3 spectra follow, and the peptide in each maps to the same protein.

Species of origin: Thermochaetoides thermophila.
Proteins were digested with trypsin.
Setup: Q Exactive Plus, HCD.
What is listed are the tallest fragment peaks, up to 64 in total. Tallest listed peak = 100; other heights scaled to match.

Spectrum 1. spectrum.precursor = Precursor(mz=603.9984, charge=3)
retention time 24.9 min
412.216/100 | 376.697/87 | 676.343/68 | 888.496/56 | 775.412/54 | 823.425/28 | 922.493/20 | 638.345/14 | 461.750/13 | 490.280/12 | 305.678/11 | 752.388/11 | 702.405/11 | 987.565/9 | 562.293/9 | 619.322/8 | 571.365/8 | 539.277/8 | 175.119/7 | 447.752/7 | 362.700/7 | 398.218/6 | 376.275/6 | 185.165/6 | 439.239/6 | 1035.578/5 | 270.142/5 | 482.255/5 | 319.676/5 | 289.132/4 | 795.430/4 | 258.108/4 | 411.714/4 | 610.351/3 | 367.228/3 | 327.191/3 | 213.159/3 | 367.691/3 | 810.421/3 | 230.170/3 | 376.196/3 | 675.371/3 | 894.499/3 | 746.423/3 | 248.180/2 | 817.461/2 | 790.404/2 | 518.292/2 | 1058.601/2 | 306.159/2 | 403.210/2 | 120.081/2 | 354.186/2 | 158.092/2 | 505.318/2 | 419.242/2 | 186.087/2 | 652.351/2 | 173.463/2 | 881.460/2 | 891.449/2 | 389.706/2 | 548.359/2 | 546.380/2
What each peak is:
412.22	b6^2
376.70	b5^2
676.34	y6
888.50	y8
775.41	y7
823.43	b6
922.49	b7
638.35	b4
461.75	b7^2
490.28	y4
752.39	b5
987.57	y9
619.32	y5
539.28	b3
175.12	y1
185.17	internal-VL-CO
1035.58	b8
270.14	b3^2
482.26	b2
319.68	b4^2
289.13	y2-NH3
795.43	a6
258.11	internal-GEA
610.35	a4
367.23	b1
213.16	internal-VL
367.69	b5-H2O^2
230.17	tag ion
894.50	a7
518.29	b8^2
1058.60	y10
306.16	y2
403.21	b6-H2O^2
158.09	y1-NH3
419.24	y3
186.09	internal-NA
Leading candidate: (tmt)-HDGVNAVLVGEAIMR
How sure: 0.99

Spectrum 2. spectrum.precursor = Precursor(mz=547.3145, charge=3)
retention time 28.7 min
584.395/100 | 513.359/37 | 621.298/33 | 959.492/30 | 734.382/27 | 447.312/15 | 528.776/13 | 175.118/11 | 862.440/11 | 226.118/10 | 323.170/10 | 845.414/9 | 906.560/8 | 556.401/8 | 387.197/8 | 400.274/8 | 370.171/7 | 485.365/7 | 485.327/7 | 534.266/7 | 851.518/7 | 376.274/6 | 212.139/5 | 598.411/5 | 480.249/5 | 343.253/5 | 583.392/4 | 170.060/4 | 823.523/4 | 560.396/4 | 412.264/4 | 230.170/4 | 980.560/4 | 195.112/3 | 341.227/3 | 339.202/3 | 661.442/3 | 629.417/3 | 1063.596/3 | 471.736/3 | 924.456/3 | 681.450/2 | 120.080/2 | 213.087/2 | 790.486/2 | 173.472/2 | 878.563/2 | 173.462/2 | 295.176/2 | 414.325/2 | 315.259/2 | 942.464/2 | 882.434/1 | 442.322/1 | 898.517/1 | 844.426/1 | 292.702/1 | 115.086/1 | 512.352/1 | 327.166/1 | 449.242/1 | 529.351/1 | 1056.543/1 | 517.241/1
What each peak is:
584.40	b4
513.36	b3
621.30	y5
959.49	y8
734.38	y6
528.78	y9^2
175.12	y1
862.44	y7
226.12	internal-PQ
323.17	internal-PPQ
845.41	y7-NH3
906.56	b7
556.40	a4
387.20	y3
400.27	b2
370.17	y3-NH3
485.37	a3
534.27	y4
480.25	y8^2
343.25	b1
230.17	tag ion
195.11	internal-PP
339.20	internal-PQI
471.74	y8-NH3^2
681.45	b5
120.08	Imm-F
213.09	internal-PD
878.56	a7
315.26	a1
942.46	y8-NH3
844.43	y7-H2O
1056.54	y9
517.24	y4-NH3
Leading candidate: (tmt)-LGLAPPQISFPDR
How sure: 0.99

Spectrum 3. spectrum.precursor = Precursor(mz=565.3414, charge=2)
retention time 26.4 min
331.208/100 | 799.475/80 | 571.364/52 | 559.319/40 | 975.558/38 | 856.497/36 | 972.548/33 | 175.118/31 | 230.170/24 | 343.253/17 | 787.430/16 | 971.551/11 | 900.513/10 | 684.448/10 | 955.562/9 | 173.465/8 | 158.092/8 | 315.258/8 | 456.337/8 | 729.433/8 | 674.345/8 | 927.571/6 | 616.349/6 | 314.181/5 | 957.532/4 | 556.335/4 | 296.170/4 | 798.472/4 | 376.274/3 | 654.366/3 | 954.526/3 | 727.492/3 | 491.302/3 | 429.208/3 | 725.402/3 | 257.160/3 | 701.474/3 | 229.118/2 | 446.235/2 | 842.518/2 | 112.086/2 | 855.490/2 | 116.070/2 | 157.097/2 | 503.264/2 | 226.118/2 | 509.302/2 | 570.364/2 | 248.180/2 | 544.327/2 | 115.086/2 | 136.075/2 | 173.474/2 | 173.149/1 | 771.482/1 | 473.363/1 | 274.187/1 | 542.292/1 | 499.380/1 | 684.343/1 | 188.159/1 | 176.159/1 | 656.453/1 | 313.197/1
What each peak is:
331.21	y3
799.48	b5
571.36	b3
559.32	y5
856.50	b6
175.12	y1
230.17	tag ion
343.25	b1
787.43	y7
684.45	b4
955.56	b7
158.09	y1-NH3
315.26	a1
456.34	b2
674.35	y6
927.57	a7
314.18	y3-NH3
556.34	prec-H2O^2
429.21	y4-NH3
257.16	y2-NH3
229.12	internal-LD
446.24	y4
112.09	Imm-R-NH3
157.10	internal-GV
771.48	a5
274.19	y2
542.29	y5-NH3
656.45	a4
313.20	y3-H2O
Leading candidate: (tmt)-LLDLDGVR
How sure: 0.99

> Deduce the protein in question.
Multifunctional tryptophan biosynthesis protein (CTHT_0070860, G0SFH6, Chaetomium thermophilum).

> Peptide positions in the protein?
LGLAPPQISFPDR (278-290), HDGVNAVLVGEAIMR (484-498), LLDLDGVR (701-708).

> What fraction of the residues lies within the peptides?
They cover 36 of 775 residues (5%).